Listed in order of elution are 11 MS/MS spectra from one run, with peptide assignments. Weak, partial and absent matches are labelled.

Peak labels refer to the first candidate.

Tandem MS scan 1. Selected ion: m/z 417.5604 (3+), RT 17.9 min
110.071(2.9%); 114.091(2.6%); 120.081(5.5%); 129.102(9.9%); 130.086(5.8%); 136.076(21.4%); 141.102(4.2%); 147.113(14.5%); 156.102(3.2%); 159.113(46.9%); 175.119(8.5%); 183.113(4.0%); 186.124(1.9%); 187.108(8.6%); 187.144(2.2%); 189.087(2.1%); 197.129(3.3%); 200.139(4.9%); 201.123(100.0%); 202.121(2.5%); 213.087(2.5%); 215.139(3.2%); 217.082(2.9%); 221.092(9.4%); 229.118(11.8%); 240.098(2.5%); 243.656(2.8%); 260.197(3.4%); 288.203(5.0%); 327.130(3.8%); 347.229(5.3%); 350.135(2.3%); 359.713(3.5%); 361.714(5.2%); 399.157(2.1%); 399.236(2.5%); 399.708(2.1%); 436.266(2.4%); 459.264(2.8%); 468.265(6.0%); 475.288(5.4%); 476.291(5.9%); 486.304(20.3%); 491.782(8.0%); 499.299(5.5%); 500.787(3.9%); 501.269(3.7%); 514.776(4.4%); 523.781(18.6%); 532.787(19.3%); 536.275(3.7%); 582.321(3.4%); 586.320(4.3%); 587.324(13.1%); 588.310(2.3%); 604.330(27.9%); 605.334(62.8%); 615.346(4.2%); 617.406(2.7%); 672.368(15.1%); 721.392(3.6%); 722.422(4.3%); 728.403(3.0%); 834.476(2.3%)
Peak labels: 147.113 = y1 +K; 260.197 = y2 +I; 536.275 = y4 +EM[+15.9949]; 721.392 = y5 +K[+57.0215]; 834.476 = y6 +L; 468.265 = y7^2+ +T; 532.787 = y8^2+ +E; 582.321 = y9^2+ +V; 187.108 = b2 +SV; 129.102 = y1-H2O; 130.086 = y1-NH3; 436.266 = y7-CH4SO^2+; 459.264 = y7-H2O^2+; 500.787 = y8-CH4SO^2+; 523.781 = y8-H2O^2+; 159.113 = a2
Peptide: SVETLK[+57.0215]EM[+15.9949]IK
Certainty: favoured, 75%
Alternative assignments: other - outside chance, 25%

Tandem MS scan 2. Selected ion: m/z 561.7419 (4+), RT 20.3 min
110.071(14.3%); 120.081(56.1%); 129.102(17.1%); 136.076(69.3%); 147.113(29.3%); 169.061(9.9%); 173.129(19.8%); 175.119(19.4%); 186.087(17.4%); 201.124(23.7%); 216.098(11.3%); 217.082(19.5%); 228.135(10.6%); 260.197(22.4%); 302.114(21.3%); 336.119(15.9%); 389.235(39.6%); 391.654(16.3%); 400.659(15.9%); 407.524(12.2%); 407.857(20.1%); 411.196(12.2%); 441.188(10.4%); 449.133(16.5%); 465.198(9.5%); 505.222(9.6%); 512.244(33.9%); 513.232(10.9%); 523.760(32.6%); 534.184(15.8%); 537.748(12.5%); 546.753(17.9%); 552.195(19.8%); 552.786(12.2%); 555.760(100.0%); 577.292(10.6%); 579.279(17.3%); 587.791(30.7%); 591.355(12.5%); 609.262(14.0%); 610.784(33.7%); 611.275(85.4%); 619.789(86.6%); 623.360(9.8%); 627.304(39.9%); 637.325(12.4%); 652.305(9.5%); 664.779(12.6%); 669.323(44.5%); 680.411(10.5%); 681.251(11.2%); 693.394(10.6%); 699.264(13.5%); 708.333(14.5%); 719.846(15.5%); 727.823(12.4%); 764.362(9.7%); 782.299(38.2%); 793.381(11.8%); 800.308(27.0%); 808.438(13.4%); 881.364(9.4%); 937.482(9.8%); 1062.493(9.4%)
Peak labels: 175.119 = y1 +R; 609.262 = y10^2+; 336.119 = b3 +YGD; 552.195 = b5 +SE; 699.264 = b6 +F; 800.308 = b7 +T; 664.779 = y11-NH3^2+; 534.184 = b5-H2O; 681.251 = b6-H2O; 782.299 = b7-H2O; 881.364 = b8-H2O; 465.198 = internal SEFT; 110.071 = immonium H; 120.081 = immonium F; 136.076 = immonium Y
Peptide: YGDSEFTVQSTTGH[+15.9949]C[+57.0215]VHM[+15.9949]R
Certainty: outside chance, 20%
Alternative assignments: YGDSEFTVQSTTGHC[+57.0215]VH[+15.9949]M[+15.9949]R - outside chance, 20%; other - uncertain, 60%

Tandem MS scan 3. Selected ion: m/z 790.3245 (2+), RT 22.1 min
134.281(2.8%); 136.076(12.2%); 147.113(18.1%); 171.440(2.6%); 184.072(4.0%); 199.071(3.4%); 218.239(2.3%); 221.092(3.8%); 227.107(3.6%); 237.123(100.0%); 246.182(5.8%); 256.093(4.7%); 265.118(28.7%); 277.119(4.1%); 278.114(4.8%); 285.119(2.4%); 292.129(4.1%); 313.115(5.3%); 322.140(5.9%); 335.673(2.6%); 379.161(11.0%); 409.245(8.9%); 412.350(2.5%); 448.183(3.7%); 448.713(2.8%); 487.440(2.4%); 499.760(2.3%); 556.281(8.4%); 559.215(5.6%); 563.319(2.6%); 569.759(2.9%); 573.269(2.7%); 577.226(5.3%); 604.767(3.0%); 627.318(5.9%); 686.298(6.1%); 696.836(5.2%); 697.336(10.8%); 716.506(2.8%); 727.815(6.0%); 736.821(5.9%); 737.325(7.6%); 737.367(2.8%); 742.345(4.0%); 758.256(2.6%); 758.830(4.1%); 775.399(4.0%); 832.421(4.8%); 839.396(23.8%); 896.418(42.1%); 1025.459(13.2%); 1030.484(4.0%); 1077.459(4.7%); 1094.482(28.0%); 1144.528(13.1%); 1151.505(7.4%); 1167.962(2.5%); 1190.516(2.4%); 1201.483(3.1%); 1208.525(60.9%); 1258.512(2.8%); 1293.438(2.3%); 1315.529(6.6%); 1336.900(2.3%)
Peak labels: no assignments
Peptide: none found

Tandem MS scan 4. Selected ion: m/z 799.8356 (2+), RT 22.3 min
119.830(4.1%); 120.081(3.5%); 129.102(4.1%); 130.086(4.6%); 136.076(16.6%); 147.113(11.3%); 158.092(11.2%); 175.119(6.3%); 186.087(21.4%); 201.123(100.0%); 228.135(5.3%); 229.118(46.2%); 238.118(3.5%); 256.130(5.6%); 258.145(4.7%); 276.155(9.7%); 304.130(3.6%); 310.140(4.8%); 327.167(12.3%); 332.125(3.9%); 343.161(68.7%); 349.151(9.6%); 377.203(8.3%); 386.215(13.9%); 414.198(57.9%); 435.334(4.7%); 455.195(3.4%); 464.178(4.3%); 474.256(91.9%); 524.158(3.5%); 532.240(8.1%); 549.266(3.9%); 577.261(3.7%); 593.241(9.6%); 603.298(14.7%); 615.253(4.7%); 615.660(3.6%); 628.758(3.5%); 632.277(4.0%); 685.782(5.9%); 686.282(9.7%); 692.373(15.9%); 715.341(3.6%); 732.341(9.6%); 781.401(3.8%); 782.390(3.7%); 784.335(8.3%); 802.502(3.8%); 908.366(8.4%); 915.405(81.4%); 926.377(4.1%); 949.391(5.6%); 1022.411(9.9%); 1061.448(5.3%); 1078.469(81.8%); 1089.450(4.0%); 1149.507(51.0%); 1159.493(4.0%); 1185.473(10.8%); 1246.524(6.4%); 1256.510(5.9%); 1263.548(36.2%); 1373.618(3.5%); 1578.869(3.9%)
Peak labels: no assignments
Peptide: unknown

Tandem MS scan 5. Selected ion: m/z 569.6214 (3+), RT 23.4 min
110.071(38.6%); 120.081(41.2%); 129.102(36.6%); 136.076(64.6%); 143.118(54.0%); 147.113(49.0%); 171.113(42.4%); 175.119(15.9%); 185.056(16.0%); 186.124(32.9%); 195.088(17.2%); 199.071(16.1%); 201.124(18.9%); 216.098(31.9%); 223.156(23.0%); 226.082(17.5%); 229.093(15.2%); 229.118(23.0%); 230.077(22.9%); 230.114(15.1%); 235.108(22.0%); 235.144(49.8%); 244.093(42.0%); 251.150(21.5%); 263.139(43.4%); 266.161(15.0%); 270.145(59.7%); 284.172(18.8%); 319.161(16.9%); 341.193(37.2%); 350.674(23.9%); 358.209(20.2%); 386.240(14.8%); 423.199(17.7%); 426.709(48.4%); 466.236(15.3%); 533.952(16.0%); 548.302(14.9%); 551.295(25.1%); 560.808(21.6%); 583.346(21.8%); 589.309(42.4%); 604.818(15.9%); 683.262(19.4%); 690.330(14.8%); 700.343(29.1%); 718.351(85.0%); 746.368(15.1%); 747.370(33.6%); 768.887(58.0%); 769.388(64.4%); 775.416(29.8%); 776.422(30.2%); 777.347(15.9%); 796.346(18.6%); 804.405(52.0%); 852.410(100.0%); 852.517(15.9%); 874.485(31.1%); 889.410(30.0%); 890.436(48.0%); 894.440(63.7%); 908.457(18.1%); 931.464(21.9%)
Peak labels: 147.113 = y1 +K; 284.172 = y2 +H; 589.309 = y5 +SAF; 718.351 = y6 +E; 931.464 = y9 +GGV; 466.236 = y9^2+; 171.113 = b2 +GL; 890.436 = b8; 129.102 = y1-H2O; 266.161 = y2-H2O; 700.343 = y6-H2O; 350.674 = y6-H2O^2+; 143.118 = a2; 226.082 = internal EGG-H2O; 244.093 = internal EGG; 110.071 = immonium H; 120.081 = immonium F; 136.076 = immonium Y
Peptide: GLK[+57.0215]YQEGGVESAFHK
Certainty: favoured, 70%
Alternative assignments: other - outside chance, 30%

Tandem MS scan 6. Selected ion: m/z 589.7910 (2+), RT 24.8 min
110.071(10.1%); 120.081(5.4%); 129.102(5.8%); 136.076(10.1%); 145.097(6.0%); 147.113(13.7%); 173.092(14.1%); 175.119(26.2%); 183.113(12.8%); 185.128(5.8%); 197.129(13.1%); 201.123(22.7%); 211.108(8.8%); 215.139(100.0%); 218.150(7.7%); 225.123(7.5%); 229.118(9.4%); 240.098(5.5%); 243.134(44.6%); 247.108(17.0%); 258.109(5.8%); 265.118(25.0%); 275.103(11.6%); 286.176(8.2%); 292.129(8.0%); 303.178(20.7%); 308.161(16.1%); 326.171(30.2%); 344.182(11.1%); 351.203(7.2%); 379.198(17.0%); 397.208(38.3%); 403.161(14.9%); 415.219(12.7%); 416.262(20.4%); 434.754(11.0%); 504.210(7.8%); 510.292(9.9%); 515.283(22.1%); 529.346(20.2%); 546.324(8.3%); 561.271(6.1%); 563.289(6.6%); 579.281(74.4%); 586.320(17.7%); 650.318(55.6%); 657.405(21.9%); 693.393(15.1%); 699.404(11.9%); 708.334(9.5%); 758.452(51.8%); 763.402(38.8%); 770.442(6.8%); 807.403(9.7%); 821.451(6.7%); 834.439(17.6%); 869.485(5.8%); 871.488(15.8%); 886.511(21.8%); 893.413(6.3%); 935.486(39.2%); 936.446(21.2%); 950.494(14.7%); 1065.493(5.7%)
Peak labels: 175.119 = y1 +R; 708.334 = y5; 807.403 = y6 +V; 936.446 = y7 +E; 1065.493 = y8 +E; 243.134 = b2 +LE; 225.123 = b2-H2O; 215.139 = a2; 344.182 = a3
Peptide: LEEVM[+31.9898]QELR
Certainty: favoured, 75%
Alternative assignments: other - outside chance, 25%

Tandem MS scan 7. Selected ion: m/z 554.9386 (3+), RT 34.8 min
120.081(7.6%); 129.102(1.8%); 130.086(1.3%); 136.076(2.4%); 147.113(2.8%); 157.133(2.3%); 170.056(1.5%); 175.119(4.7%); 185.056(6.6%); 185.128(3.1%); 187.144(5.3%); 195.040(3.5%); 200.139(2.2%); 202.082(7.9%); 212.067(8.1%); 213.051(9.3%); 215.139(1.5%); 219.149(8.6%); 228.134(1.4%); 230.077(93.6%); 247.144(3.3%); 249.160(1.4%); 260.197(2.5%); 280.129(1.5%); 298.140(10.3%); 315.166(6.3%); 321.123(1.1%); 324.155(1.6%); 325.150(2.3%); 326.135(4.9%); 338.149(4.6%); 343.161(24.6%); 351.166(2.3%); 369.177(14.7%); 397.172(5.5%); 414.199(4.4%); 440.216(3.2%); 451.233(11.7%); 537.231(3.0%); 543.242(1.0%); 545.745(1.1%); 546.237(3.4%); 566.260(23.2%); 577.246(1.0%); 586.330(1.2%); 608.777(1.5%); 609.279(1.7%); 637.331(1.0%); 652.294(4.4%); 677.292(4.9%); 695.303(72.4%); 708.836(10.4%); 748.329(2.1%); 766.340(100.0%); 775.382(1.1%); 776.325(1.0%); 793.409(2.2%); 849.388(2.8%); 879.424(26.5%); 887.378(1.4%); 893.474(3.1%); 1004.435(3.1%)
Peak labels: 147.113 = y1 +K; 577.246 = y5; 887.378 = y7 +FY; 608.777 = y10^2+ +SGK[+57.0215]; 652.294 = y11^2+ +S; 708.836 = y12^2+ +L; 247.144 = b2 +FV; 129.102 = y1-H2O; 130.086 = y1-NH3; 219.149 = a2; 120.081 = immonium F; 136.076 = immonium Y; 609.279 = y10^2+ isotope
Peptide: FVLSSGK[+57.0215]FYGDEEK
Certainty: outside chance, 35%
Alternative assignments: other - favoured, 65%

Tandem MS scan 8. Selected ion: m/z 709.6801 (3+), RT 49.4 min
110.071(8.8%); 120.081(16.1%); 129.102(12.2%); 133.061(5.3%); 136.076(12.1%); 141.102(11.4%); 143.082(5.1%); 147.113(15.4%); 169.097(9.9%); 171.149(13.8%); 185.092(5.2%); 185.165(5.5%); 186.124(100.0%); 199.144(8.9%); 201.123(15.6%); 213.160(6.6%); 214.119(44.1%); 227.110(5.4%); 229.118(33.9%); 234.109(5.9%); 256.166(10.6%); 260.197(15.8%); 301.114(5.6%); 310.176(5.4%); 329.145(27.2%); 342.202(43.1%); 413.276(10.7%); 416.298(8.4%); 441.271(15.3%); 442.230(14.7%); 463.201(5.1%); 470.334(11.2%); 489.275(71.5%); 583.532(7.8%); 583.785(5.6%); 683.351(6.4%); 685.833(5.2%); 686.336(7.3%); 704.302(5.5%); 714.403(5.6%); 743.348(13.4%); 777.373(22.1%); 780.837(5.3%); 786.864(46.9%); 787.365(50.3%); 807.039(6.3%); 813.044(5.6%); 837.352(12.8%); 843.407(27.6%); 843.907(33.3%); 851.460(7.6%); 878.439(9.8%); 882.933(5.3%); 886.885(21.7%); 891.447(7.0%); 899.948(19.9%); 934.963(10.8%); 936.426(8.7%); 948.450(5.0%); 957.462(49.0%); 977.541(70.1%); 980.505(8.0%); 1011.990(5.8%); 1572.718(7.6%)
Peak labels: 147.113 = y1 +K; 260.197 = y2 +L; 470.334 = y4 +PI; 714.403 = y6 +DE; 851.460 = y7 +H; 980.505 = y8 +E; 685.833 = y11^2+ +M[+31.9898]VQ; 743.348 = y12^2+ +D; 1572.718 = y13 +S; 786.864 = y13^2+; 843.407 = y14^2+ +L; 899.948 = y15^2+ +L; 957.462 = y16^2+ +D; 214.119 = b2 +NV; 329.145 = b3 +D; 442.230 = b4 +L; 129.102 = y1-H2O; 948.450 = y16-H2O^2+; 186.124 = a2; 201.123 = internal LS; 229.118 = internal DL; 342.202 = internal DLL; 441.271 = internal VDLL; 110.071 = immonium H; 686.336 = y11^2+ isotope; 787.365 = y13^2+ isotope; 843.907 = y14^2+ isotope
Peptide: NVDLLSDM[+31.9898]VQEHDEPILK
Certainty: probable, 90%
Bond coverage: 12 of 17; Protein's organism: Homo sapiens; Order not fixed by the main ion series: N1-V2, M8-Q10, D13-E14, P15-I16

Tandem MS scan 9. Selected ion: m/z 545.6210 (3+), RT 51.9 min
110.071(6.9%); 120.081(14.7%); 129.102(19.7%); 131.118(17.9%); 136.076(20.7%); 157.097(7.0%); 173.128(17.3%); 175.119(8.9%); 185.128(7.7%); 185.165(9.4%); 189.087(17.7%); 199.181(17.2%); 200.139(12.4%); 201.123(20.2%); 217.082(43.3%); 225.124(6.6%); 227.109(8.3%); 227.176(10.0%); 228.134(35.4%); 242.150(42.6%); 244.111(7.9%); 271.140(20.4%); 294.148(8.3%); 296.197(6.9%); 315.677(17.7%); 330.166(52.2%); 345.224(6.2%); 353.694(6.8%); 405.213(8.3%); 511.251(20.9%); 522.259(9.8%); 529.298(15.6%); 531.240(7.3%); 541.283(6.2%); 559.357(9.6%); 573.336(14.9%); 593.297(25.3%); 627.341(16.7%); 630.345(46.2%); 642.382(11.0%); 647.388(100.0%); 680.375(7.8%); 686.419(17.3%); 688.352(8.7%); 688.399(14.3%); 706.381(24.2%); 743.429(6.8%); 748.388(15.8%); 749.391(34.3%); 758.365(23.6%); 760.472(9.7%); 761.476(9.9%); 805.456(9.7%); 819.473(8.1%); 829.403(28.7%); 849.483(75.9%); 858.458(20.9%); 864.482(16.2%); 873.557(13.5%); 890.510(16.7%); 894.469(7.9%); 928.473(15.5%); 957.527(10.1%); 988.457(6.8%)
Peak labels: no assignments
Peptide: none found

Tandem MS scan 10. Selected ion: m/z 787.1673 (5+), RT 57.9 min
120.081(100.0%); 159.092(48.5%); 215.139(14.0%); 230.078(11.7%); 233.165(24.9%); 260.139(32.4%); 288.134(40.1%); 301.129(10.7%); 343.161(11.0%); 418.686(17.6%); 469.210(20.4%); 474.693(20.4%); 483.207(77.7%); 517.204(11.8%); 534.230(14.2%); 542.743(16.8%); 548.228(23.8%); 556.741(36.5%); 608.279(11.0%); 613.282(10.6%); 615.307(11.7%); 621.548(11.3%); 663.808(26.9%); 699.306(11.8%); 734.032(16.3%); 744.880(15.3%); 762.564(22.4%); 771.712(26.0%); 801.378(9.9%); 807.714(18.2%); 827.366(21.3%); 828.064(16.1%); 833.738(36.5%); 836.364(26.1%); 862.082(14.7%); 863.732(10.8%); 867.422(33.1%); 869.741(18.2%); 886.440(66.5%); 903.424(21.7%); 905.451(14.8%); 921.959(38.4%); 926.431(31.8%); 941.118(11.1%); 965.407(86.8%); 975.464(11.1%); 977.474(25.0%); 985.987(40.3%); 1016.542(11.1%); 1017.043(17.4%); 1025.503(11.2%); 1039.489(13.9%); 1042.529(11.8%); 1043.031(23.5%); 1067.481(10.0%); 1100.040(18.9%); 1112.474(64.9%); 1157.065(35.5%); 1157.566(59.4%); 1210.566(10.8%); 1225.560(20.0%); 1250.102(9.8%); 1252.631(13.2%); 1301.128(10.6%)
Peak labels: no assignments
Peptide: not identified

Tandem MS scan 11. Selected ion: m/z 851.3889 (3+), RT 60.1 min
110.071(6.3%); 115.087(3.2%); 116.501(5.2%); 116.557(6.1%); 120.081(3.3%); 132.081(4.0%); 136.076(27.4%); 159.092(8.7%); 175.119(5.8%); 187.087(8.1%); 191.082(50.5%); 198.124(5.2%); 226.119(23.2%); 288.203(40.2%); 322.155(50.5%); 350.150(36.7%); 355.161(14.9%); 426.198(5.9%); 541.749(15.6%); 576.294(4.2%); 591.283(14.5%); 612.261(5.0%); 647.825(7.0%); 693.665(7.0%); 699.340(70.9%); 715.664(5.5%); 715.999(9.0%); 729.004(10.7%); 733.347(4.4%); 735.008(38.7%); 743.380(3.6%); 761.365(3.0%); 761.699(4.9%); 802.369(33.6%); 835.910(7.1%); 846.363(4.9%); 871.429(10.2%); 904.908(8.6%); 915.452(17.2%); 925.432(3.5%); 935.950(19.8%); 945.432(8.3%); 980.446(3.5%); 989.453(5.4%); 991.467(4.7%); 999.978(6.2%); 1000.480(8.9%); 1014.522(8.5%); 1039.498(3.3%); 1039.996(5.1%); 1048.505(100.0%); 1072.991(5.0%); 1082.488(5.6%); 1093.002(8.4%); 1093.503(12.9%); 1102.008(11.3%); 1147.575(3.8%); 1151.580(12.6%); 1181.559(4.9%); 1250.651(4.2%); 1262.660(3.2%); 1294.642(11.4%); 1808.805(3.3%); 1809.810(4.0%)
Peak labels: 175.119 = y1 +R; 288.203 = y2 +I; 733.347 = y6; 989.453 = y17^2+; 1102.008 = y19^2+ +PQ; 735.008 = y19^3+; 350.150 = b2 +YW; 980.446 = y17-H2O^2+; 1093.002 = y19-H2O^2+; 1093.503 = y19-NH3^2+; 322.155 = a2; 355.161 = internal PQE; 426.198 = internal PQEA; 612.261 = internal PQEAGE; 110.071 = immonium H; 136.076 = immonium Y; 159.092 = immonium W
Peptide: YWPQEAGEYAVH[+15.9949]VLC[+57.0215]NSEDIR
Certainty: outside chance, 25%
Alternative assignments: other - favoured, 75%

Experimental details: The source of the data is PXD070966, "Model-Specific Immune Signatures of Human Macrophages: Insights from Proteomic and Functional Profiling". Source species: Homo sapiens. The study compares the proteomes of primary human blood monocyte-derived macrophages with the macrophage-like cell line models THP-1 and BLaER1. Cells were left untreated or stimulated with IFN-gamma or IL-4 for 6, 24 or 48 hours and analysed by label-free proteomics alongside metabolic assays. These runs are primary macrophages from one donor, IFN-gamma-stimulated or untreated at 48 hours. Sample conditions: material: PBMC-derived macrophages; treatment: untreated; time: 48 h; medium: RPMI-1640 with 5% human serum and M-CSF. Digestion was done with trypsin. Spectra from Orbitrap Exploris 480, fragmentation method HCD.